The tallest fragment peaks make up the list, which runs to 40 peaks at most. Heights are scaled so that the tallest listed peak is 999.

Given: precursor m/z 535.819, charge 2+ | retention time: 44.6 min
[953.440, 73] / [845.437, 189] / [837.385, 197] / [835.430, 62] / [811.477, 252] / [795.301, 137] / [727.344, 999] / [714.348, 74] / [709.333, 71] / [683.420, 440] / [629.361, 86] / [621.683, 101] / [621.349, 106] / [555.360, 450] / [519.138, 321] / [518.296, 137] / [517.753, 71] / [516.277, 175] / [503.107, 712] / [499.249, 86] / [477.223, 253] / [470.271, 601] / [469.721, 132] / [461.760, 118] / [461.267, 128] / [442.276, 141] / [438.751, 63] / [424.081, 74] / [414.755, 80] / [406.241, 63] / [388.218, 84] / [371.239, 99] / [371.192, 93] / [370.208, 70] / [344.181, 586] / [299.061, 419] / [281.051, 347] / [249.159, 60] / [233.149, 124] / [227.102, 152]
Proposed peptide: RTLALQQQL
Estimated confidence: 0.99
PTMs: none
Monoisotopic mass: 1069.6244 Da
Matched intensity: 34%
Cleavages seen: 6 of 8
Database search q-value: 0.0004
Source protein: SWI/SNF-related matrix-associated actin-dependent regulator of chromatin subfamily E member 1-related (HMG20B, Q9P0W2)
Interpreted peaks: 370.208 (y_3-H2O) | 371.192 (y_3-NH3) | 371.239 (b_3) | 388.218 (y_3) | 406.241 (b_7++) | 442.276 (b_4) | 461.267 (b_8-H2O++) | 461.760 (b_8-NH3++) | 470.271 (b_8++) | 499.249 (y_4-NH3) | 516.277 (y_4) | 555.360 (b_5) | 629.361 (y_5) | 683.420 (b_6) | 811.477 (b_7)

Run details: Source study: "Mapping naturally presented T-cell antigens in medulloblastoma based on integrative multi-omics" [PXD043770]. Organism: Homo sapiens. Sample conditions: material: brain tumor tissue; clinical group: medulloblastoma; extract: HLA class I immunoprecipitation (W6/32). These are peptides measured without any protease digest. Instrument: Orbitrap Fusion Lumos; fragmentation: CID.